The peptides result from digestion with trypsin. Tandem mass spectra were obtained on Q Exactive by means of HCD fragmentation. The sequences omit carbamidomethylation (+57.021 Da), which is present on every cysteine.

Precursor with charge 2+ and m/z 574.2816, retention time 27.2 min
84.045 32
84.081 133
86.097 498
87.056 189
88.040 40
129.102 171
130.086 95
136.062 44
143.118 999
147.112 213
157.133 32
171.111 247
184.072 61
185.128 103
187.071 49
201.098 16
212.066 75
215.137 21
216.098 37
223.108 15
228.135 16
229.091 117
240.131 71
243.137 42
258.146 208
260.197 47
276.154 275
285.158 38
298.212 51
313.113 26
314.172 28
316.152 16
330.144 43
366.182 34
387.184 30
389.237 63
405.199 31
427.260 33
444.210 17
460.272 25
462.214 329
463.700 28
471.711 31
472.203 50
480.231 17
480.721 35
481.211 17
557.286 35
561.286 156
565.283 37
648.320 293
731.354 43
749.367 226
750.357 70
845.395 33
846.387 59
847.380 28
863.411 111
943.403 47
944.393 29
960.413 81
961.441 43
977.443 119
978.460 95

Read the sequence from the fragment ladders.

The neutral mass is 1146.549 Da for the 2+ precursor at m/z 574.2816.

Starting from water plus a proton (19.018), the y series reads from the C-terminus:
y1 147.112: +128.094 = K
y2 276.154: +129.042 = E
y3 405.199: +129.045 = E
y4 462.214: +57.015 = G
y5 561.286: +99.072 = V
y6 648.320: +87.034 = S
y7 749.367: +101.047 = T
y8 863.411: +114.044 = N
y9 977.443: +114.032 = N
Taking the last y ion from MH+ leaves 170.11 = possibly A + V, or G + L/I (order not shown)

Stepping through the b ions from the N-terminus, beginning from a proton (1.007):
b2 171.111: +170.104 = possibly A + V, or G + L/I (order not shown)
b3 285.158: +114.047 = N

Result: [gap 170.104]NNTSVGEEK, incomplete where a mass is shown.

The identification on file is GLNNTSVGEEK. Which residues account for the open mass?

170.104 Da is GL, whose residues add up to 170.106.
Total: 1146.552 Da calculated, 1146.549 Da from the precursor.

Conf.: 0.99
Ions assigned: 84.045 -> E-H2O immonium | 84.081 -> K-NH3 immonium | 86.097 -> L/I immonium | 87.056 -> N immonium | 129.102 -> y_1-H2O | 130.086 -> y_1-NH3 | 143.118 -> a_2 | 147.112 -> y_1 | 171.111 -> b_2 | 187.071 -> internal GE | 201.098 -> internal NN-CO | 216.098 -> internal NT | 228.135 -> internal LN | 229.091 -> internal NN | 258.146 -> y_2-H2O | 276.154 -> y_2 | 285.158 -> b_3 | 316.152 -> y_6-NH3^2 | 366.182 -> y_7-H2O^2 | 387.184 -> y_3-H2O | 405.199 -> y_3 | 444.210 -> y_4-H2O | 462.214 -> y_4 | 480.231 -> y_9-H2O^2 | 480.721 -> y_9-NH3^2 | 561.286 -> y_5 | 565.283 -> p-H2O^2 | 648.320 -> y_6 | 731.354 -> y_7-H2O | 749.367 -> y_7 | 845.395 -> y_8-H2O | 846.387 -> y_8-NH3 | 863.411 -> y_8 | 960.413 -> y_9-NH3 | 977.443 -> y_9